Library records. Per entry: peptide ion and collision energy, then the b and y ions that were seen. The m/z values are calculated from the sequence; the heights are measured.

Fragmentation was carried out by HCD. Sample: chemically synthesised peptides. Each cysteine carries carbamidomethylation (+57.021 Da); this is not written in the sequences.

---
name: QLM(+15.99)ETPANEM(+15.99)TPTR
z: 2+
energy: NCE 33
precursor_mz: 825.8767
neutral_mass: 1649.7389
m_z: [175.12,242.15,373.22,389.19,474.27,516.74,619.28,621.30,750.35,864.39,935.43,1032.48,1133.53,1262.57,1409.60]
y: [0.09,0.08,0.15,0.06,0.07,0.12,0.04,0.04,0.07,0.13,0.06,1.00,0.17,0.12,0.09]
ann: ["y1+","b2+","y3+","b3+","y4+","y9++","b5+","y5+","y6+","y7+","y8+","y9+","y10+","y11+","y12+"]

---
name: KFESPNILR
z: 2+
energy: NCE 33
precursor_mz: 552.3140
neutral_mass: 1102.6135
m_z: [175.12,276.17,288.20,306.70,405.21,492.25,515.33,612.38,699.41,703.34,816.43,828.46,929.51,975.53]
y: [0.26,0.06,0.03,0.01,0.08,0.03,0.02,0.29,0.49,0.01,0.03,0.83,0.01,1.00]
ann: ["y1+","b2+","y2+","y5++","b3+","b4+","y4+","y5+","y6+","b6+","b7+","y7+","b8+","y8+"]

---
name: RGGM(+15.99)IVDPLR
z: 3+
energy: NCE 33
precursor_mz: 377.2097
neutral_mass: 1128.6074
m_z: [175.12,193.13,209.60,214.13,271.15,288.20,385.26,418.19,500.28,531.27,599.35]
y: [0.68,0.05,0.08,0.01,0.31,0.28,1.00,0.49,0.20,0.20,0.05]
ann: ["y1+","y3++","b4++","b2+","b3+","y2+","y3+","b4+","y4+","b5+","y5+"]

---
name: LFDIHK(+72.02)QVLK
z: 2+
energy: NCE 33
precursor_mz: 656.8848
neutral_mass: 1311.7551
m_z: [147.11,260.20,261.16,359.27,376.19,412.75,469.30,477.76,487.32,526.81,600.34,626.33,687.44,824.50,826.45,937.58,954.50,1052.61,1166.66,1199.68]
y: [0.82,0.47,0.44,0.17,1.00,0.50,0.31,0.10,0.21,0.43,0.49,0.20,0.67,0.93,0.22,0.32,0.48,0.78,0.12,0.13]
ann: ["y1+","y2+","b2+","y3+","b3+","y6++","y7++","b7++","y4+","y8++","y9++","b5+","y5+","y6+","b6+","y7+","b7+","y8+","b9+","y9+"]

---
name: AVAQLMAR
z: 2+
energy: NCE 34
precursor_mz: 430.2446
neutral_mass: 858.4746
m_z: [171.11,175.12,242.15,246.16,370.21,377.20,490.28,618.34,689.38,788.44]
y: [0.29,0.53,0.38,0.07,0.03,0.17,0.43,0.25,1.00,0.02]
ann: ["b2+","y1+","b3+","y2+","b4+","y3+","y4+","y5+","y6+","y7+"]

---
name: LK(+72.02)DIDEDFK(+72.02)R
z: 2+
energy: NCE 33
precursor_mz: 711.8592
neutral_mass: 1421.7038
m_z: [175.12,314.21,375.24,429.23,522.30,637.33,655.32,766.37,881.40,994.48,1109.51,1309.63]
y: [0.21,0.20,0.02,0.31,0.17,0.09,0.06,0.24,0.40,0.32,1.00,0.11]
ann: ["y1+","b2+","y2+","b3+","y3+","y4+","y9++","y5+","y6+","y7+","y8+","y9+"]

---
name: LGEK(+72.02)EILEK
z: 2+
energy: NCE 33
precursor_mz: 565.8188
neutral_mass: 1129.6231
m_z: [147.11,171.11,276.16,300.16,389.24,416.24,500.27,502.32,629.31,631.37,742.40,831.48,960.52,1017.55]
y: [0.73,0.25,0.23,0.18,0.51,0.14,0.07,0.21,0.30,0.31,0.11,0.47,0.24,1.00]
ann: ["y1+","b2+","y2+","b3+","y3+","y6++","b4+","y4+","b5+","y5+","b6+","y6+","y7+","y8+"]

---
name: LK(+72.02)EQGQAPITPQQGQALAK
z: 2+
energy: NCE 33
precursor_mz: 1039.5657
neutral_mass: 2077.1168
m_z: [147.11,218.15,314.21,331.23,402.27,443.25,530.33,571.31,587.35,628.33,715.41,756.39,827.43,843.47,924.48,940.52,1041.57,1138.61,1154.65,1251.71,1322.74,1450.80,1507.82]
y: [0.05,0.07,0.37,0.05,0.05,0.19,0.05,0.05,0.13,0.04,0.07,0.07,0.14,0.03,0.02,0.85,0.33,0.03,0.03,1.00,0.27,0.03,0.12]
ann: ["y1+","y2+","b2+","y3+","y4+","b3+","y5+","b4+","y6+","b5+","y7+","b6+","b7+","y8+","b8+","y9+","y10+","b10+","y11+","y12+","y13+","y14+","y15+"]